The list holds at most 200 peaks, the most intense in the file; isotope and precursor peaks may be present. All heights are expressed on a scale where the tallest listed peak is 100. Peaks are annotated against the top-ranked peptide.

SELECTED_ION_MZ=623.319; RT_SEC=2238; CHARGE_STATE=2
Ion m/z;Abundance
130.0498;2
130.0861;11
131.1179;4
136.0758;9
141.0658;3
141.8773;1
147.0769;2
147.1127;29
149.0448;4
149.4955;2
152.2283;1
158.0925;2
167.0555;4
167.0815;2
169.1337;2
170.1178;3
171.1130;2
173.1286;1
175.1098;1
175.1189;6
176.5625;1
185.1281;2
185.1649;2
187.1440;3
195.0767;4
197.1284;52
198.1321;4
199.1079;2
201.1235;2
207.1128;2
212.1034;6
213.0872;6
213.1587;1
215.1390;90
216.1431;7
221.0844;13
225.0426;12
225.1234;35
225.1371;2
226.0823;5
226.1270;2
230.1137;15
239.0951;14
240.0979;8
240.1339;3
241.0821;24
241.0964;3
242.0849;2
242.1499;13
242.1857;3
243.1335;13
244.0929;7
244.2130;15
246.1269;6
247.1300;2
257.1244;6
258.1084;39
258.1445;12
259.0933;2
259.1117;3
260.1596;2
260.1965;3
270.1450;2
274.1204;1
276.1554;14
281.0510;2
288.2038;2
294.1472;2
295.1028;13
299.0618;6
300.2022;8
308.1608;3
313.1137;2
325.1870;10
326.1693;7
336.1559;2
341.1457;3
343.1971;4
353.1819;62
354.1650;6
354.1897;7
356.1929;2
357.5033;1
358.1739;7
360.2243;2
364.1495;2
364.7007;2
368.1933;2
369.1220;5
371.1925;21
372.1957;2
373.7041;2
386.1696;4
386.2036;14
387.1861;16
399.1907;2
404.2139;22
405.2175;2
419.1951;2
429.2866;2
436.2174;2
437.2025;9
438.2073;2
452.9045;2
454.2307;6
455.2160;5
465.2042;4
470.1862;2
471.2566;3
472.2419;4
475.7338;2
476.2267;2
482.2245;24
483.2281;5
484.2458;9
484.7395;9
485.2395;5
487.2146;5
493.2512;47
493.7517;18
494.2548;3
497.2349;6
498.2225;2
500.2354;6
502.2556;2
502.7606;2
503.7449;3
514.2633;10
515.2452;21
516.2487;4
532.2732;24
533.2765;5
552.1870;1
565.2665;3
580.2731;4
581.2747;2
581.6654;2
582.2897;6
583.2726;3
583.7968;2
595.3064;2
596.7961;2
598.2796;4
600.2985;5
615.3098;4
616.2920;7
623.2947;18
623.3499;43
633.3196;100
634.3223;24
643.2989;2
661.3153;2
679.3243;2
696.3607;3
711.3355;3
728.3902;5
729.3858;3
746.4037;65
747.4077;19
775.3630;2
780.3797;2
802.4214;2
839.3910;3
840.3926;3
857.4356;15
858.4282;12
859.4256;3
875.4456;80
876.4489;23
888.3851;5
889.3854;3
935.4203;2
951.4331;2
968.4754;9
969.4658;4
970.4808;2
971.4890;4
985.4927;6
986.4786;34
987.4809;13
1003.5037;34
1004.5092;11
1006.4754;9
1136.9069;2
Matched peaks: 633.3196 = y5, 215.1390 = a2, 875.4456 = y7, 746.4037 = y6, 353.1819 = b3-H2O, 493.2512 = y8-H2O++, 258.1084 = internal QE, 225.1234 = b2-H2O, 1003.5037 = y8, 986.4786 = y8-NH3, 147.1127 = y1, 532.2732 = y4, 482.2245 = b4-H2O, 634.3223 = y5 iso1, 876.4489 = y7 iso1, 404.2139 = y3, 371.1925 = b3, 515.2452 = y4-NH3, 747.4077 = y6 iso1, 493.7517 = y8-H2O++ iso1, 387.1861 = y3-NH3, 857.4356 = y7-H2O, 230.1137 = internal TQ, 386.2036 = y3-H2O, 276.1554 = y2, 243.1335 = b2, 242.1499 = internal LQ, 987.4809 = y8-NH3 iso1, 258.1445 = y2-H2O, 1004.5092 = y8 iso1, 130.0861 = y1-NH3, 514.2633 = y4-H2O, 240.0979 = internal QE-H2O, 358.1739 = internal TQQ, 616.2920 = y5-NH3, 216.1431 = a2 iso1, 500.2354 = b4, 354.1650 = b3-NH3, 985.4927 = y8-H2O, 257.1244 = internal QQ, 212.1034 = internal TQ-H2O, 728.3902 = y6-H2O, 487.2146 = internal TQQE, 533.2765 = y4 iso1, 483.2281 = b4-H2O iso1, 516.2487 = y4-NH3 iso1, 615.3098 = y5-H2O, 472.2419 = a4, 343.1971 = a3, 386.1696 = internal QQE, 471.2566 = internal LTQQ, 308.1608 = y5-H2O++, 259.1117 = internal QE iso1, 494.2548 = y8-H2O++ iso2, 696.3607 = b6-H2O, 372.1957 = b3 iso1, 405.2175 = y3 iso1, 502.7606 = y8++ iso1, 226.1270 = b2-H2O iso1, 595.3064 = b5-H2O, 373.7041 = y6++, 502.2556 = y8++, 364.7007 = y6-H2O++
Sequence: ELQELTQQEK
Probability: 0.99
Mods: none
Chemical formula: C52H88N14O21
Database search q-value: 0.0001
Protein's organism: Entamoeba histolytica
Order taken from the database: E1-L2

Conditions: Species: Entamoeba histolytica HM-1:IMSS. Experimental condition: strain: HM-1:IMSS; material: trophozoites; genotype: empty vector (pEhEx-HA mock); treatment: DSP crosslinking; medium: BIS medium; extract: anti-HA co-immunoprecipitation eluate. The protease here was trypsin. The instrument was Orbitrap Fusion Lumos.